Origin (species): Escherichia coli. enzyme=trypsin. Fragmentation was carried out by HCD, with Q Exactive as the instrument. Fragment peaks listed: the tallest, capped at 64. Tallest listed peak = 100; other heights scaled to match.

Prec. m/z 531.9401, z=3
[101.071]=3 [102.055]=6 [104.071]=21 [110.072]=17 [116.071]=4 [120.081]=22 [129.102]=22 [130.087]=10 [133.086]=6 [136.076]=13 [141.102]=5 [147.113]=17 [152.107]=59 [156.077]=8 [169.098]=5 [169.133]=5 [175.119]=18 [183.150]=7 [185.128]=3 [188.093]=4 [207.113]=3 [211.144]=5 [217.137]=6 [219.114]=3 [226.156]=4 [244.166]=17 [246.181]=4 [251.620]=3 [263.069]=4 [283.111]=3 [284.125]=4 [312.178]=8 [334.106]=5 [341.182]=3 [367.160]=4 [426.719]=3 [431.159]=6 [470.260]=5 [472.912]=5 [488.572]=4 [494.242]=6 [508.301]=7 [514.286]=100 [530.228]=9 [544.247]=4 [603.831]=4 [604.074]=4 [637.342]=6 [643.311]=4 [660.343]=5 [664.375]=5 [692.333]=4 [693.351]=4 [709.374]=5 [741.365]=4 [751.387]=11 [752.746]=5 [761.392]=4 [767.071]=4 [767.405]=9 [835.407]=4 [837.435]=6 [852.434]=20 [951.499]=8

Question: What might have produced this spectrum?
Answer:
1) LPADM[+15.9949]VVTNEK[+68.0262]HR (0.99)

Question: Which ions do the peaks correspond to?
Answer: 852.43 (y6), 175.12 (y1), 110.07 (Imm-H), 751.39 (y5), 530.23 (internal-PADM[+15.9949]V), 951.50 (y7), 312.18 (y2), 183.15 (a2), 508.30 (y3), 494.24 (y12+++), 431.16 (internal-PADM[+15.9949]), 102.06 (Imm-E), 637.34 (y4), 660.34 (y11-CH4SO++), 211.14 (b2), 334.11 (internal-ADM[+15.9949]), 643.31 (b6), 284.13 (internal-PAD), 544.25 (b5), 835.41 (y6-NH3), 692.33 (y11++), 426.72 (y6++)